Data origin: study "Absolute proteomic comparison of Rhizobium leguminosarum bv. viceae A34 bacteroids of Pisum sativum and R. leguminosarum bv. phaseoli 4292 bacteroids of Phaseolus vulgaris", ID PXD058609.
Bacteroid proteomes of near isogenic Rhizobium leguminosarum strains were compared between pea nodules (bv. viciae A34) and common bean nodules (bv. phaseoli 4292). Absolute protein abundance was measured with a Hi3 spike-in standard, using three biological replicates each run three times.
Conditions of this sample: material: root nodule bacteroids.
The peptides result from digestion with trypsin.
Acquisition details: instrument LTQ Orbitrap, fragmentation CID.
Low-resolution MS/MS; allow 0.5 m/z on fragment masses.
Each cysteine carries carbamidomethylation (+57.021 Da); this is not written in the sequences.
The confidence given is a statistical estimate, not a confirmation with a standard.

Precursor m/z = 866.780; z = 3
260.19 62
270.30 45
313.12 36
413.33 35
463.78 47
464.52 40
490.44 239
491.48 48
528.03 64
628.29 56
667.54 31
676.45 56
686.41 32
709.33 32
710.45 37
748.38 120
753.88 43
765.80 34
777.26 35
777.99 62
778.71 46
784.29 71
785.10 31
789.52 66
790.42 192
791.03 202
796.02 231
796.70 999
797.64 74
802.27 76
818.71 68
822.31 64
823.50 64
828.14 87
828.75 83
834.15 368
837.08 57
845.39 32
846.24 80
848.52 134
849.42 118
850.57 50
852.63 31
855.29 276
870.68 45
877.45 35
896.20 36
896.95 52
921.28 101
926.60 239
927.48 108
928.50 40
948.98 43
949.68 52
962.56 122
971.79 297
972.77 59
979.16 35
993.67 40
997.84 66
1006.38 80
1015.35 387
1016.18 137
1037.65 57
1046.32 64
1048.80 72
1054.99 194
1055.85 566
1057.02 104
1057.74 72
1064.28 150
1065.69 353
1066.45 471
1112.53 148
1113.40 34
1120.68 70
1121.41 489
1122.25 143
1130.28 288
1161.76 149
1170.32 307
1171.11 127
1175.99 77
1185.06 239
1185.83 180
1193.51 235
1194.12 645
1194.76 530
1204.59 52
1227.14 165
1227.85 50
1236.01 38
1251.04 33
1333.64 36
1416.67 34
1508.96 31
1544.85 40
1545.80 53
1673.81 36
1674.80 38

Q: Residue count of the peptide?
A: 24 residues.

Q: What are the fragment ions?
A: 260.19 y(2), 490.44 y(4), 676.45 y(6), 789.52 y(7), 926.60 y(8), 528.03 y(9) 2+, 802.27 y(14) 2+, 870.68 y(15) 2+, 921.28 y(16) 2+, 971.79 y(17) 2+, 1015.35 y(18) 2+, 1065.69 y(19) 2+, 1193.51 y(22) 2+, 834.15 y(23) 3+, 270.30 b(3), 1544.85 b(15), 837.08 b(16) 2+, 997.84 b(19) 2+, 1170.32 b(22) 2+, 1037.65 y(9)-NH3, 1006.38 y(18)-H2O 2+, 828.14 b(16)-H2O 2+ or y(23)-H2O 3+, 1054.99 b(20) 2+ or y(9), 491.48 y(4) isotope, 927.48 y(8) isotope

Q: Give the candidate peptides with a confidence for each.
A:
1. VIGAQTSTTHANYAEKHLADTELK (99%)

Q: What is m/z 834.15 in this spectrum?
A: Peak m/z 834.15 -> y(23) 3+: the last 23 residues (IGAQTSTTHANYAEKHLADTELK), charge 3+.